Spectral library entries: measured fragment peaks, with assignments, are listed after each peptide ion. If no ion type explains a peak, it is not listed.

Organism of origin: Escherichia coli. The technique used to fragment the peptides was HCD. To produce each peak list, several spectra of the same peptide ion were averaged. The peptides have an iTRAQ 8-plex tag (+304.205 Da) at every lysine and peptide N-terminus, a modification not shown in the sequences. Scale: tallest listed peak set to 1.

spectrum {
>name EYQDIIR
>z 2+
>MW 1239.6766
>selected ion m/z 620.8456
101.072[0.145] <immonium Q>; 102.056[0.060] <immonium E>; 136.077[0.392] <immonium Y>
158.094[0.194] <y1-NH3+>; 175.121[1.000] <y1+>; 271.179[0.138] <y2-NH3+>
288.205[0.109] <y2+>; 305.212[0.195] <cleaved tag>; 401.291[0.523] <y3+>
407.159[0.069] <int(YQD)>; 434.256[0.428] <b1+>; 516.315[0.074] <y4+>
597.323[0.103] <b2+>; 644.381[0.060] <y5+>; 725.385[0.050] <b3+>
807.444[0.249] <y6+>; 840.409[0.413] <b4+>; 953.489[0.122] <b5+>
}
Chance of being right: 0.99

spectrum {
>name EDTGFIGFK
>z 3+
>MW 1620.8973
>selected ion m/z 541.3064
102.055[0.093] <immonium E>; 299.695[0.077] <y2++>; 305.210[0.204] <cleaved tag>
434.253[0.339] <b1+>; 451.317[0.876] <y1+>; 549.281[0.341] <b2+>
598.385[0.215] <y2+>; 650.330[0.103] <b3+>; 655.407[0.676] <y3+>
689.336[0.102] <b4-H2O+>; 707.350[1.000] <b4+>; 768.492[0.074] <y4+>
826.423[0.435] <a5+>; 854.419[0.670] <b5+>; 1024.526[0.065] <b7+>
}
Chance of being right: 0.99

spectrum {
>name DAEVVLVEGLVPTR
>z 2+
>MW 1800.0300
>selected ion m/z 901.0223
171.113[0.057] <int(GL)>; 175.120[0.262] <y1+>; 199.109[0.059] <int(PT)>
305.211[0.122] <cleaved tag>; 356.194[0.266] <y3-NH3+>; 373.221[0.320] <y3+>
420.238[1.000] <b1+>; 463.283[0.056] <a2+>; 472.291[0.054] <y4+>
491.276[0.208] <b2+>; 592.326[0.102] <a3+>; 620.319[0.497] <b3+>
642.396[0.378] <y6+>; 691.391[0.054] <a4+>; 719.388[0.336] <b4+>
771.439[0.133] <y7+>; 818.457[0.317] <b5+>; 870.509[0.131] <y8+>
892.020[0.066] <precursor-H2O++>; 931.541[0.182] <b6+>; 983.593[0.230] <y9+>
1030.611[0.082] <b7+>; 1082.662[0.284] <y10+>; 1159.654[0.056] <b8+>
1181.730[0.213] <y11+>; 1216.674[0.058] <b9+>; 1310.774[0.139] <y12+>
1381.813[0.421] <y13+>
}
Chance of being right: 0.99

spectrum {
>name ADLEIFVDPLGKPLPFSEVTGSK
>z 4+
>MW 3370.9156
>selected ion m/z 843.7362
102.056[0.391] <immonium E>; 305.213[0.638] <cleaved tag>; 332.163[0.642] <int(PFS)>
376.249[0.253] <b1+>; 451.319[1.000] <y1+>; 461.207[0.234] <int(PFSE)>
491.277[0.402] <b2+>; 538.352[0.232] <y2+>; 595.376[0.570] <y3+>
696.424[0.765] <y4+>; 700.470[0.297] <int(PLGK)>; 733.407[0.974] <b4+>
846.492[0.743] <b5+>; 954.058[0.221] <b12++>; 993.557[0.492] <b6+>
994.544[0.242] <y7-NH3+>; 1207.653[0.380] <b8+>
}
Chance of being right: 0.99